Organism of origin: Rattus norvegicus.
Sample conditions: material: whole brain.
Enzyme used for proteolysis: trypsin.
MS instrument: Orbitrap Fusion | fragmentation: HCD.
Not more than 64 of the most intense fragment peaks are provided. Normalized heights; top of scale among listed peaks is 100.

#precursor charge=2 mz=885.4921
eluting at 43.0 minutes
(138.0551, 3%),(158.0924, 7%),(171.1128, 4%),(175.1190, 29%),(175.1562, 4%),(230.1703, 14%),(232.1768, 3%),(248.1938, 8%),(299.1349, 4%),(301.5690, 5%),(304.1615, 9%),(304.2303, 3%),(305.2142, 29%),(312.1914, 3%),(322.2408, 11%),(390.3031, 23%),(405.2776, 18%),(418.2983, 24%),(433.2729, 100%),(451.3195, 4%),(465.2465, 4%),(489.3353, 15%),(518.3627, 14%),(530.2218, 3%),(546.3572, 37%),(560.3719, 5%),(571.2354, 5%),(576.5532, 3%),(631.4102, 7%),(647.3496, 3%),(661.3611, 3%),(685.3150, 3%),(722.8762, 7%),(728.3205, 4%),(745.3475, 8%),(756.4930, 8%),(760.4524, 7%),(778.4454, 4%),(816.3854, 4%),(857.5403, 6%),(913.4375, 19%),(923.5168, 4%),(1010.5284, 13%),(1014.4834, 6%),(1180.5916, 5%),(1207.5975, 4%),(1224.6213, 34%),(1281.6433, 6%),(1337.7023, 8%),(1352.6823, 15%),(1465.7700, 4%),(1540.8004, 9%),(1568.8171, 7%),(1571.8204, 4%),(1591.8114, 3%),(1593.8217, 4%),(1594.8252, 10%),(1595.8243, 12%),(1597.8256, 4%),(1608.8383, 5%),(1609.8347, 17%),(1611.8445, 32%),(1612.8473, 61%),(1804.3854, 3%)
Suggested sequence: [TMTpro]-QLPLTPAPTNEER, 0.99
Modifications: a TMTpro tag on the N-terminus
Calculated monoisotopic mass: 1768.9644 Da
Intensity explained: 48%
Bonds covered: 8 of 12
Precursor neutral mass: 1768.970 Da
Residues whose order the peaks leave open: P3-L4, P8-E11
Explained peaks: {"158.0924": "y(1)-NH3", "175.1190": "y(1)", "304.1615": "y(2)", "305.2142": "whole tag", "312.1914": "int(PLT)", "405.2776": "a(1)", "433.2729": "b(1)", "518.3627": "a(2)", "530.2218": "y(4)-NH3", "546.3572": "b(2)", "571.2354": "int(PTNEE)", "728.3205": "y(6)-NH3", "745.3475": "y(6)", "756.4930": "b(4)", "816.3854": "y(7)", "857.5403": "b(5)", "913.4375": "y(8)", "1014.4834": "y(9)", "1207.5975": "y(11)-NH3", "1224.6213": "y(11)", "1337.7023": "y(12)"}